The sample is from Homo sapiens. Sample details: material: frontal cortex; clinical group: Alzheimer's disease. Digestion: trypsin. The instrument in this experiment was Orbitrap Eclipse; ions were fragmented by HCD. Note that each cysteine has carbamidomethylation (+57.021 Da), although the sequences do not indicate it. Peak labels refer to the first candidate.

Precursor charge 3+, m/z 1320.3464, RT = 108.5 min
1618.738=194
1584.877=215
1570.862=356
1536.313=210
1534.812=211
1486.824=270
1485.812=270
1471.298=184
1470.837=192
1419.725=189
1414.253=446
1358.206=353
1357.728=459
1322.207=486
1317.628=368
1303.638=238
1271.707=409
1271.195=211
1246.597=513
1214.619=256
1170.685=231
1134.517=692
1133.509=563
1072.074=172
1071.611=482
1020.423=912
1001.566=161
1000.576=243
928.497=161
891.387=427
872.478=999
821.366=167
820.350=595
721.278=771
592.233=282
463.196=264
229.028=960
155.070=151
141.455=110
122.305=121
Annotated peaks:
m/z 872.48: y8
m/z 1000.58: y9 +K
m/z 1071.61: y10 +A
m/z 1170.69: y11 +V
m/z 1271.71: y12 +T
m/z 1485.81: y14 +DV
m/z 1584.88: y15 +V
m/z 928.50: y18²⁺ +AAE
m/z 1214.62: y24²⁺
m/z 1271.20: y25²⁺ +L
m/z 1534.81: y30²⁺
m/z 463.20: b4
m/z 592.23: b5 +E
m/z 721.28: b6 +E
m/z 820.35: b7 +V
m/z 891.39: b8 +A
m/z 1020.42: b9 +E
m/z 1133.51: b10 +L
m/z 1246.60: b11 +L
m/z 1317.63: b12 +A
m/z 1134.52: b10 M+1
m/z 1486.82: y14 M+1
First choice: [-17.0265]-QVHDEEVAELLATLQASSQAAAEVDVTVAKPDLTSALR
Match probability: 99%
Modified residues: cyclisation to pyroglutamate on the N-terminus | Molecular formula: C170H280N46O62 | Precursor error: +0.1 ppm | Share of listed intensity explained: 64% | Cleavages seen: 19 of 37 | Protein match: Alpha-internexin (INA, Q16352) | Position in protein: 229-266 | Organism: Homo sapiens | Observed mass: 3958.017 Da